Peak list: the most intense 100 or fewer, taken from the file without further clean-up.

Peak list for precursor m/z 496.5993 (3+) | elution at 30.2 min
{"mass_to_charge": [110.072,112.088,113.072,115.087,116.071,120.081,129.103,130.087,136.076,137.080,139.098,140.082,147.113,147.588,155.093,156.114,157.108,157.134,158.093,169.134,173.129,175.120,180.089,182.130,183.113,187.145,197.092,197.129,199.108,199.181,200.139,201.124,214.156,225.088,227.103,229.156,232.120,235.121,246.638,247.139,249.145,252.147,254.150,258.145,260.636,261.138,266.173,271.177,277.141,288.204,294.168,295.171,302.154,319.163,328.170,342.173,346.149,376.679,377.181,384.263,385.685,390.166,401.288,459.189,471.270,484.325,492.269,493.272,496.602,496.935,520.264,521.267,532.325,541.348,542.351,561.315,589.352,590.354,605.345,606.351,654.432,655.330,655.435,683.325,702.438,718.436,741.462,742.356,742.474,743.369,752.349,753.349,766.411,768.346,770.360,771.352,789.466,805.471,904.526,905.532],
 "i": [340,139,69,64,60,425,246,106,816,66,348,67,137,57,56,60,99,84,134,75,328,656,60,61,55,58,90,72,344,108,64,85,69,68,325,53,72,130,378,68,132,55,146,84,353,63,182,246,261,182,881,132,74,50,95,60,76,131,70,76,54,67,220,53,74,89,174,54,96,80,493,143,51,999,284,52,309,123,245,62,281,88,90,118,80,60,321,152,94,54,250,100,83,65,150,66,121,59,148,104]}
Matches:
* RHPEYSIGM(ox)LLR (confidence 0.99)
PTMs: oxidation on M9
Molecular formula: C65H106N20O18S
Calculated mass: 1486.7715 Da
Intensity explained: 60%
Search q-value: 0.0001
Species: Cavia porcellus
Residues whose order the peaks leave open: R1-H2, P3-E4, G8-M9
Ion assignments:
541.348 → y5-CH4SO
294.168 → b2
136.076 → Imm-Y
175.120 → y1
520.264 → b4
260.636 → b4++
110.072 → Imm-H
741.462 → y7-CH4SO
542.351 → y5-CH4SO M+1
654.432 → y6-CH4SO
277.141 → b2-NH3
752.349 → b6-H2O
271.177 → y2-NH3
605.345 → y5
401.288 → y3
266.173 → a2
288.204 → y2
492.269 → a4
770.360 → b6
904.526 → y8-CH4SO
521.267 → b4 M+1
112.088 → Imm-R-NH3
158.093 → y1-NH3
295.171 → b2 M+1
376.679 → b6-H2O++
683.325 → b5
905.532 → y8-CH4SO M+1
753.349 → b6-H2O M+1
157.108 → y1-H2O
496.602 → p+++
655.435 → y6-CH4SO M+1
484.325 → y4-CH4SO
655.330 → a5
258.145 → int(SIG)
496.935 → p+++ M+1
384.263 → y3-NH3
377.181 → b6-H2O++ M+1
390.166 → int(PEY)
137.080 → Imm-Y M+1
261.138 → b4++ M+1
606.351 → y5 M+1
718.436 → y6
147.588 → b2++
385.685 → b6++
493.272 → a4 M+1

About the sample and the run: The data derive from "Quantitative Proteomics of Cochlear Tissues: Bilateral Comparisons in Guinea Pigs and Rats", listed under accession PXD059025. The study's record names Rattus norvegicus and Cavia porcellus. Experimental condition: run type: fraction series; material: cochlea (whole tissue); health: healthy; extract: SDS-PAGE in-gel trypsin digest; fraction: gel slice 4. Protease for the digest: trypsin. Which instrument and fragmentation? Q Exactive and HCD.